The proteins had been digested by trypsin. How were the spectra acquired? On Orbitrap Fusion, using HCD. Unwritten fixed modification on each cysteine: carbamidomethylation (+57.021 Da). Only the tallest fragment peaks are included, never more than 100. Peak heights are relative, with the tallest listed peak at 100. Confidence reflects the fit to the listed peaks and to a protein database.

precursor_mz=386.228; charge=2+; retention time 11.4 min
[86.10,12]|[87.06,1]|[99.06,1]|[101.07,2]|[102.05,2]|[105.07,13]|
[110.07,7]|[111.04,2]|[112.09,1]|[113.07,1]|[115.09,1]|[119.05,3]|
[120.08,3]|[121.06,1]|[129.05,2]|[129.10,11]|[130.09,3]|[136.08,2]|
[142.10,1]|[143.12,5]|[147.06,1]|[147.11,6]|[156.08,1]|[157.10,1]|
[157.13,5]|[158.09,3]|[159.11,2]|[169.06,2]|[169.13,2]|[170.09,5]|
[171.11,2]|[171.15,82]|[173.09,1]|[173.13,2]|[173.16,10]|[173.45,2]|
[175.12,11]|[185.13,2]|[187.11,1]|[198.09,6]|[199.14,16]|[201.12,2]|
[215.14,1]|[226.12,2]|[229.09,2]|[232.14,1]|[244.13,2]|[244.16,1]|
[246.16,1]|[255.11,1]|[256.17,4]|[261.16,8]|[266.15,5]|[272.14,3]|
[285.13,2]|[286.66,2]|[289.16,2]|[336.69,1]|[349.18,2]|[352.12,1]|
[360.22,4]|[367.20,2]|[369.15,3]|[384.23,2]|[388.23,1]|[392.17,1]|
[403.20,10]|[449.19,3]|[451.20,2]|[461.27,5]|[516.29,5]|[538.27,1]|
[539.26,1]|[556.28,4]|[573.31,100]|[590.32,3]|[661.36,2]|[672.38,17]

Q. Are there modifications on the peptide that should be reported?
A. No.

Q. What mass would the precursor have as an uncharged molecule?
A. 770.441 Da, calculated as (m/z − 1.00728) × 2.

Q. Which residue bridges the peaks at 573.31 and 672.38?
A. Observed difference: 99.07. Matching residue: valine (V). Residue mass: 99.07.

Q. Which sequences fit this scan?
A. VVGINNR, almost certain

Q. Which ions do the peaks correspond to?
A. 86.10 -> imm. L/I | 87.06 -> imm. N | 112.09 -> imm. R-NH3 | 129.10 -> int VG-CO | 143.12 -> int GI-CO | 157.10 -> int VG | 158.09 -> y1-NH3 | 171.11 -> int GI | 171.15 -> a2 | 175.12 -> y1 | 199.14 -> b2 | 229.09 -> int NN | 256.17 -> b3 | 272.14 -> y2-NH3 | 289.16 -> y2 | 336.69 -> y6^2 | 384.23 -> int VGIN | 403.20 -> y3 | 516.29 -> y4 | 556.28 -> y5-NH3 | 573.31 -> y5 | 672.38 -> y6

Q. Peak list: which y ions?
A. y1, y2, y3, y4, y5 and y6.

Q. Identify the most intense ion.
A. That's y5 at m/z 573.31, in other words the last 5 residues (GINNR), charge 1+.